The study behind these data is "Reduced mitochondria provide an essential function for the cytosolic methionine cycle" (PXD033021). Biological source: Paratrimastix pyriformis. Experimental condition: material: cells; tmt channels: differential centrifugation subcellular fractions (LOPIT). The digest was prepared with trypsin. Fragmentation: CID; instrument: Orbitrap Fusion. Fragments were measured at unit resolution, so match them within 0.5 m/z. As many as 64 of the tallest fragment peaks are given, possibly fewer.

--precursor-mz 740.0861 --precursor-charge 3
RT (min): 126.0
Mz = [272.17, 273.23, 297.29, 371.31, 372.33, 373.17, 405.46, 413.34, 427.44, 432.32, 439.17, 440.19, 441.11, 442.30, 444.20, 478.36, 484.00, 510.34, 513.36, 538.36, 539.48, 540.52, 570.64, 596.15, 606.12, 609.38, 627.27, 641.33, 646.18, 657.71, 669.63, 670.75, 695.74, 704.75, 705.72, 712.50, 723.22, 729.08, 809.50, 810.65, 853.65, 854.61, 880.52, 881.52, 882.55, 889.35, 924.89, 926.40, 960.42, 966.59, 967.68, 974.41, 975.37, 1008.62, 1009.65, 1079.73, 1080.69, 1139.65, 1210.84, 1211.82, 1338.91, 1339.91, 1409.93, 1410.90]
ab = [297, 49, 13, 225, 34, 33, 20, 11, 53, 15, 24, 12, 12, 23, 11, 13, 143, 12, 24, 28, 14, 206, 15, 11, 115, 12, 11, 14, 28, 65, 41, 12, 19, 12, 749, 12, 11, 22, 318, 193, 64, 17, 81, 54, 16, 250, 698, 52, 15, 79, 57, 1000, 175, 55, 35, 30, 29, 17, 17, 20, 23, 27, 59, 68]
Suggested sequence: [TMT6plex]-AMPQPVILMQAPAQAAVPR
Confidence: 99%
Precursor mass error: +1.6 ppm | Explained intensity: 81% | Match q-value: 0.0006 | Protein match: Uncharacterized protein (PAPYR_5337, A0ABQ8UHU9) | Protein positions: 125-143 | Protein's organism: Paratrimastix pyriformis | Neutral mass: 2217.236 Da | Specificity: one end was not made by the enzyme
Fragment ions: y(2) (272.17) | y(3) (371.31) | y(3) isotope (372.33) | y(4) (442.30) | b(7)++ (484.00) | y(5) (513.36) | b(8)++ (540.52) | b(9)++ (606.12) | b(11)++ (705.72) | y(8) (809.50) | y(8) isotope (810.65) | y(9) (880.52) | y(9) isotope (881.52) | b(15)++ (889.35) | b(16)++ (924.89) | b(7) (966.59) | b(7) isotope (967.68) | b(17)++ (974.41) | y(10) (1008.62) | y(10) isotope (1009.65) | b(8) (1079.73) | y(11) (1139.65) | b(10) (1338.91) | b(11) (1409.93)